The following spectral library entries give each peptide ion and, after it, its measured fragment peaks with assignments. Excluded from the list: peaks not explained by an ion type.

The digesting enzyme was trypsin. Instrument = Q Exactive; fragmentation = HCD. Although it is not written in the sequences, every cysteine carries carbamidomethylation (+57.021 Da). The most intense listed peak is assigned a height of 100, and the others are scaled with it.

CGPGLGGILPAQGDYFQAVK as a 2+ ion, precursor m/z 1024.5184
147.11,8.9 [y1]
228.13,9.4 [internal GLG]
246.18,3.7 [y2]
297.16,9.0 [internal PAQ]
317.22,7.0 [y3]
325.19,3.9 [internal GPGL]
341.22,3.9 [internal LGGI]
382.21,6.0 [internal PGLGG]
445.28,7.4 [y4]
495.29,3.5 [internal PGLGGI]
592.34,8.8 [y5]
612.31,6.5 [y11^2+]
632.27,5.3 [internal PAQGDY]
668.85,4.8 [y12^2+]
755.41,14.0 [y6]
927.46,12.0 [y8]
1038.49,4.0 [y9-17]
1055.51,6.5 [y9]
1126.55,7.8 [y10]
1206.58,5.9 [y11-17]
1223.60,98.8 [y11]
1224.61,100.0 [y11 isotope]
1336.69,27.9 [y12]
1337.69,29.3 [y12 isotope]
1563.82,7.9 [y15]
1564.82,11.7 [y15 isotope]
Probability correct: 0.99

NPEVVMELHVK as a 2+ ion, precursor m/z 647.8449
102.06,23.6 [immonium E]
104.05,10.0 [immonium M]
110.07,95.7 [immonium H]
129.10,45.5 [y1-18]
130.09,19.7 [y1-17]
147.11,37.4 [y1]
184.11,22.4 [a2]
195.08,72.4 [b2-17]
199.11,32.9 [internal PE-28]
201.12,20.8 [internal EV-28]
203.12,10.7 [internal VM-28]
209.14,18.9 [internal HV-28]
212.10,100.0 [b2]
227.10,66.7 [internal PE]
229.12,10.9 [internal EV]
231.12,8.3 [internal VM]
237.13,31.7 [internal HV]
246.18,25.3 [y2]
251.15,13.6 [internal LH]
323.13,15.3 [b3-18]
324.12,64.3 [b3-17]
326.17,36.0 [internal PEV]
341.15,77.0 [b3]
350.22,11.1 [internal LHV]
360.16,8.0 [internal VME]
380.19,9.1 [internal ELH]
383.24,49.5 [y3]
423.19,19.0 [b4-17]
440.21,29.7 [b4]
496.32,27.6 [y4]
511.23,14.9 [internal MELH]
539.28,8.0 [b5]
582.31,17.1 [y10-17^2+]
590.82,25.6 [y10^2+]
625.37,24.2 [y5]
756.41,75.2 [y6]
855.47,87.6 [y7]
954.54,59.8 [y8]
1065.57,10.5 [y9-18]
1083.59,23.5 [y9]
Probability correct: 0.99

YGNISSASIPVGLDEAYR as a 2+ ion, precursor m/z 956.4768
136.08,57.2 [immonium Y]
143.12,14.1 [internal GL-28]
171.11,9.9 [internal GL]
173.13,5.0 [internal IS-28]
175.12,19.5 [y1]
183.11,3.7 [internal IS-18]
200.14,7.2 [internal NI-28]
201.12,7.8 [internal IS]
221.09,10.3 [b2]
228.13,4.8 [internal NI]
229.12,4.5 [internal LD]
270.18,3.9 [internal VGL]
335.13,37.4 [b3]
409.22,6.6 [y3]
420.22,11.9 [a4]
448.22,6.1 [b4]
517.24,5.8 [b5-18]
538.26,17.7 [y4]
604.27,3.9 [b6-18]
653.29,4.2 [y5]
823.40,8.5 [y7]
1002.49,6.2 [y9-17]
1019.51,100.0 [y9]
1132.61,7.6 [y10]
1219.63,17.8 [y11]
1220.64,22.2 [y11 isotope]
1290.67,7.8 [y12]
1291.67,10.8 [y12 isotope]
1377.70,12.5 [y13]
1378.71,17.2 [y13 isotope]
1464.73,26.6 [y14]
1465.74,31.2 [y14 isotope]
Probability correct: 0.99

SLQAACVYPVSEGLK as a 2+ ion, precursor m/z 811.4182
129.10,19.2 [y1-18]
130.09,10.4 [y1-17]
133.04,9.0 [immonium C(cam)]
136.08,21.4 [immonium Y]
147.11,17.8 [y1]
169.13,8.3 [internal PV-28]
172.11,11.9 [internal QA-28]
173.13,71.8 [a2]
197.13,9.8 [internal PV]
200.10,20.7 [internal QA]
201.12,29.8 [b2]
232.11,8.4 [internal CV-28]
242.15,11.5 [internal LQ]
260.11,10.2 [internal CV]
271.14,18.7 [internal QAA]
284.16,9.1 [internal PVS]
311.17,9.0 [b3-18]
317.22,15.2 [y3]
329.18,47.0 [b3]
331.14,6.1 [internal ACV]
382.21,10.9 [b4-18]
400.22,34.6 [b4]
402.18,7.9 [internal AACV]
446.26,9.7 [y4]
453.25,8.9 [b5-18]
471.26,10.0 [b5]
533.29,40.5 [y5]
583.31,7.0 [internal PVSEGL]
702.35,9.8 [y13-18^2+]
702.85,13.2 [y13-18^2+ isotope]
711.40,6.3 [y7-18]
729.41,100.0 [y7]
892.48,69.6 [y8]
991.55,21.0 [y9]
1151.58,39.2 [y10]
1152.58,45.0 [y10 isotope]
1222.61,41.5 [y11]
1293.65,26.9 [y12]
1294.66,37.3 [y12 isotope]
Probability correct: 0.99

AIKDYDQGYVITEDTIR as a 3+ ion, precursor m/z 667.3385
157.13,14.9 [a2]
175.12,17.1 [y1]
185.13,5.4 [b2]
185.16,9.1 [internal VI-28]
187.14,8.1 [internal IT-28]
193.10,16.4 [internal GY-28]
197.13,2.9 [internal IT-18]
203.10,3.1 [internal TE-28]
213.16,3.6 [internal VI]
215.14,7.3 [internal IT]
221.09,5.9 [internal GY]
231.10,3.9 [internal TE]
244.13,3.1 [y4-17^2+]
271.18,3.2 [y2-17]
279.10,2.8 [internal DY]
288.20,3.2 [y2]
346.12,4.7 [internal TED]
389.25,29.4 [y3]
407.19,2.8 [internal KDY]
428.25,4.8 [b4]
446.21,4.0 [b8^2+]
447.18,2.8 [internal TEDT]
504.28,24.1 [y4]
522.22,5.1 [internal KDYD]
591.31,3.2 [b5]
615.31,2.8 [y5-18]
633.32,33.4 [y5]
706.34,6.8 [b6]
734.37,100.0 [y6]
829.44,5.2 [y7-18]
834.40,3.7 [b7]
847.45,84.8 [y7]
873.41,4.3 [b8-18]
874.39,4.9 [b8-17]
891.42,26.2 [b8]
946.52,37.1 [y8]
1026.49,3.2 [a9]
1036.47,2.9 [b9-18]
1037.46,4.3 [b9-17]
1054.48,15.0 [b9]
1109.59,3.9 [y9]
1153.55,9.4 [b10]
1166.60,3.5 [y10]
Probability correct: 0.99